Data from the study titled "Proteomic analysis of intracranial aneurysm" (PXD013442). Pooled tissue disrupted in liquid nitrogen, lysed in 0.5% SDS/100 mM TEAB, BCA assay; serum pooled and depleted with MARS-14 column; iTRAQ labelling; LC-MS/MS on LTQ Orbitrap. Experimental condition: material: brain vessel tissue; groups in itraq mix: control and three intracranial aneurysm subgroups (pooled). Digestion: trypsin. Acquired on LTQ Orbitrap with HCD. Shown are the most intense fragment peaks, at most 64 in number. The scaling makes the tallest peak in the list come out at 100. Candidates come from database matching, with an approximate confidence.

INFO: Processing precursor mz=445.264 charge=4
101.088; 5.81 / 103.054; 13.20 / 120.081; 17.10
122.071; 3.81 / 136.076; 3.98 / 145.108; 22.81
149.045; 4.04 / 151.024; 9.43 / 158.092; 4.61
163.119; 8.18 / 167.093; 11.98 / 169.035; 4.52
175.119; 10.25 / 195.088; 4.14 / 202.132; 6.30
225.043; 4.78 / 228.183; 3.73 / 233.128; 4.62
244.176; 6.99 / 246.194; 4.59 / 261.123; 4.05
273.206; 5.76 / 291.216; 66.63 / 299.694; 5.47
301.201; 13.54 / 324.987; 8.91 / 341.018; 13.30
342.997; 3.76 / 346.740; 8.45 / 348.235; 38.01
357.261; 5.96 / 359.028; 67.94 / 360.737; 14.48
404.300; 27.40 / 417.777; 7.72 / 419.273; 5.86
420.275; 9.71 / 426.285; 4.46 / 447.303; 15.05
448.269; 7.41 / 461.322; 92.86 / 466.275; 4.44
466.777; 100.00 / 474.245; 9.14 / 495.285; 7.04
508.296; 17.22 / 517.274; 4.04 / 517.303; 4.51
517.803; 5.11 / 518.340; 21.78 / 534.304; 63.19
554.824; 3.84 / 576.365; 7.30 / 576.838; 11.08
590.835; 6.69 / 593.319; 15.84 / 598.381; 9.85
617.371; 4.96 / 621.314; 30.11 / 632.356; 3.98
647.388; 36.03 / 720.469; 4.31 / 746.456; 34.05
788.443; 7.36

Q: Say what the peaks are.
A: 120.081 (imm(F)), 145.108 (cleaved tag), 167.093 (int. HG-28), 195.088 (int. HG), 202.132 (b_1), 273.206 (a_2), 291.216 (y_1), 299.694 (y_4^2+), 301.201 (b_2), 360.737 (b_4^2+), 404.300 (y_2), 420.275 (a_3), 448.269 (b_3), 461.322 (y_3), 466.777 (b_6^2+), 508.296 (b_7-18^2+), 517.303 (b_7^2+), 517.803 (b_7^2+ isotope), 590.835 (b_8^2+), 598.381 (y_4), 632.356 (int. FK[+144.1021]PD), 720.469 (b_4)

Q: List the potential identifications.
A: [+144.1021]-GVFK[+144.1021]PDTFHGLK[+144.1021] (firm)